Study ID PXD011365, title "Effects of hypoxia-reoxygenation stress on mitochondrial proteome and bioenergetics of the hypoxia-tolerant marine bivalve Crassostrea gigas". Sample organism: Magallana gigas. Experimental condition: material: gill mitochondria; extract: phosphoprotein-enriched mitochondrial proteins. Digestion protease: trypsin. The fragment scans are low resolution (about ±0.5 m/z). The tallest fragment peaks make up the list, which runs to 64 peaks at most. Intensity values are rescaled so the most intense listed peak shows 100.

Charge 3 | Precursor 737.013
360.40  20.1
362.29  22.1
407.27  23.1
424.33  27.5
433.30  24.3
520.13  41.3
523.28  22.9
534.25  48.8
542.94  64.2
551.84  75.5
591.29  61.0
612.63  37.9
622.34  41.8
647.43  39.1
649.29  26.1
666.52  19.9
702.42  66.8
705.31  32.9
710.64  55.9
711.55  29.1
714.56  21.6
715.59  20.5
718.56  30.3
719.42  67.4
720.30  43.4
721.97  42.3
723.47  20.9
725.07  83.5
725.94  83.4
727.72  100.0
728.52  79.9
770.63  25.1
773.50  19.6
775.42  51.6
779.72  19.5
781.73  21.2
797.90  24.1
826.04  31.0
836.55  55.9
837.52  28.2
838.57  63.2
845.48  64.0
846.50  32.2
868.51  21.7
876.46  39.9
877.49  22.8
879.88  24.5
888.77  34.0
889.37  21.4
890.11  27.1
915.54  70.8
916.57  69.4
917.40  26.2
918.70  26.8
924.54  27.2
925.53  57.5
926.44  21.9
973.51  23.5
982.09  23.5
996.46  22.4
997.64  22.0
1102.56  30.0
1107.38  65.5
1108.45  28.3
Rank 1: FVLC[Carbamidomethyl]PEC[Carbamidomethyl]SNPETQLTASQK
P(correct): 0.99
PTMs: carbamidomethylation on C4 and carbamidomethylation on C7
Calculated mass: 2208.0191 Da
Matched intensity: 34%
Bond coverage: 10 of 18
Precursor neutral mass: 2208.017 Da
Stretches of unproven order: F1-V2, P5-N9, P10-E11, S17-K19
Peak annotations:
y3	362.29
y4	433.30
y5	534.25
y10 2+	551.84
y6	647.43
y13-H2O 2+	723.47
y7	775.42
b13 2+	781.73
b14 2+	838.57
y15 2+	845.48
y8	876.46
y8 13C	877.49
b15-H2O 2+	879.88
b15 2+	888.77
b16-H2O 2+	915.54
b16 2+	924.54
y16 2+	925.53
y17 2+	982.09
y10	1102.56
b9	1107.38
b9 13C	1108.45